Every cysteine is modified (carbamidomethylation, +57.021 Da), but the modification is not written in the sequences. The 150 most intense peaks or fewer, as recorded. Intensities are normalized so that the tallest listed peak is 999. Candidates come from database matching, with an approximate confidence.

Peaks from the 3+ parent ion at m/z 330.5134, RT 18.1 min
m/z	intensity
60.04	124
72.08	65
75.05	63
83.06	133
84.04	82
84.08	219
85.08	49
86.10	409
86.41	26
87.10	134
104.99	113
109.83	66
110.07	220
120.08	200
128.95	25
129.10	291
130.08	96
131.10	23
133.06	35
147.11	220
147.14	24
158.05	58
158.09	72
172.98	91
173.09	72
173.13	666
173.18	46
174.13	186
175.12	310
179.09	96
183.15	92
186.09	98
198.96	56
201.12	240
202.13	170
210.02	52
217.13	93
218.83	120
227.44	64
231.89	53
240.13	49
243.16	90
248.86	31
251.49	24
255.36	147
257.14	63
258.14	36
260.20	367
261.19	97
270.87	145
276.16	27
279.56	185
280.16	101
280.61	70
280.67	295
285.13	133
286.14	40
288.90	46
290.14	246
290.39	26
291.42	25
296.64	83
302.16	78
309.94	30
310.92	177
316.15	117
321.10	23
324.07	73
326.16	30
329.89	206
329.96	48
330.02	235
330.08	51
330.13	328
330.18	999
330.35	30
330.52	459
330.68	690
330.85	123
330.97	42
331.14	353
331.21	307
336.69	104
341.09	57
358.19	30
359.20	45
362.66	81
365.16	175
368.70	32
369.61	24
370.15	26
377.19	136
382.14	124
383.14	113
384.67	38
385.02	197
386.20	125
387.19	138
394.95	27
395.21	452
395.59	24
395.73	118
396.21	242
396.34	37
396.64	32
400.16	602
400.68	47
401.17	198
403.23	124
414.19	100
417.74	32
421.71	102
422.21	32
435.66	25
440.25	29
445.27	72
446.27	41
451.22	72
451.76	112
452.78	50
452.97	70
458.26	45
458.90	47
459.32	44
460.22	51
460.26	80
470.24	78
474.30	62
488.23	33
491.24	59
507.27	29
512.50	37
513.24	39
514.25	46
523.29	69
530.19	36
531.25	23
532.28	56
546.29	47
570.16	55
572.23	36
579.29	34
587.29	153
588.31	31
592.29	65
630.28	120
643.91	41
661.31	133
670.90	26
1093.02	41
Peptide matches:
1. SIKEEIDR - 99%
Modifications: none | Formula: C41H72N12O16 | Share of listed intensity explained: 20% | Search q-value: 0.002 | Precursor neutral mass: 988.518 Da | Termini: one end was not made by the enzyme | Order not fixed by the main ion series: none
Fragment matches: 173.13 -> a2+ | 395.21 -> y6++ | 86.10 -> Imm-L/I | 175.12 -> y1+ | 290.14 -> y2+ | 201.12 -> b2+ | 174.13 -> a2+ M+1 | 587.29 -> b5+ | 661.31 -> y5+ | 386.20 -> y3-NH3+ | 403.23 -> y3+ | 60.04 -> a1+ | 451.76 -> y7++ | 532.28 -> y4+ | 514.25 -> y4-H2O+ | 458.26 -> b4+ | 440.25 -> b4-H2O+

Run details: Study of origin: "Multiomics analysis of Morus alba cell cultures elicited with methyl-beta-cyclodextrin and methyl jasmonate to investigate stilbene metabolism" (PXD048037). The sample is from Morus alba. The sample: material: suspension culture cells; extract: total protein, phenol extraction, tryptic digest. Peptides were produced with trypsin as the protease. MS/MS on 6550 iFunnel Q-TOF LC/MS, fragmentation by CID.